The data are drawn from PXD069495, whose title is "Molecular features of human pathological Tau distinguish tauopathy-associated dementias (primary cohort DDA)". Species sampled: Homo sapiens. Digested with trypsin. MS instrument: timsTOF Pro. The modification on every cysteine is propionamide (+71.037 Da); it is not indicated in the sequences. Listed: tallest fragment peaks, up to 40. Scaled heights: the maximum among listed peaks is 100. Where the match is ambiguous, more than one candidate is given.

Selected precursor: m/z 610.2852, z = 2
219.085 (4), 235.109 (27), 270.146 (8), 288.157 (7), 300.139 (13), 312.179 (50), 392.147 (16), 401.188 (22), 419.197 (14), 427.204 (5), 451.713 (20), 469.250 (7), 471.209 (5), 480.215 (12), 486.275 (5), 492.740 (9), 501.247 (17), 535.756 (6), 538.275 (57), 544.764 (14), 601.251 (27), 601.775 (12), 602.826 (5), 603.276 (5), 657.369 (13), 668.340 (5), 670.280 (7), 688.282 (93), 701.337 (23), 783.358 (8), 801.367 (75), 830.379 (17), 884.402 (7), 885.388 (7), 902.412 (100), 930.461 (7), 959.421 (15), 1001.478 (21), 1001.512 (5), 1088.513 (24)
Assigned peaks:
- 902.41: y7
- 688.28: y5
- 801.37: y6
- 312.18: y2
- 601.25: y4
- 1088.51: y9
- 401.19: y6(2+)
- 1001.48: y8
- 451.71: y7(2+)
- 501.25: y8(2+)
- 544.76: y9(2+)
- 419.20: b4
- 300.14: b3-18
- 601.78: prec-17(2+)
- 492.74: y8-17(2+)
- 270.15: int(SVT-18)
- 783.36: y6-18
- 885.39: y7-17
- 288.16: int(SVT)
- 670.28: y5-18
- 884.40: y7-18
- 535.76: y9-18(2+)
- 427.20: y3
Plausible peptides:
- MSVTLSCDHR, probability 99%
Elemental formula: C48H82N16O17S2; Monoisotopic mass: 1218.5485 Da; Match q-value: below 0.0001; Taxon: Homo sapiens; Precursor neutral mass: 1218.556 Da; Residues the ladder does not order: H9-R10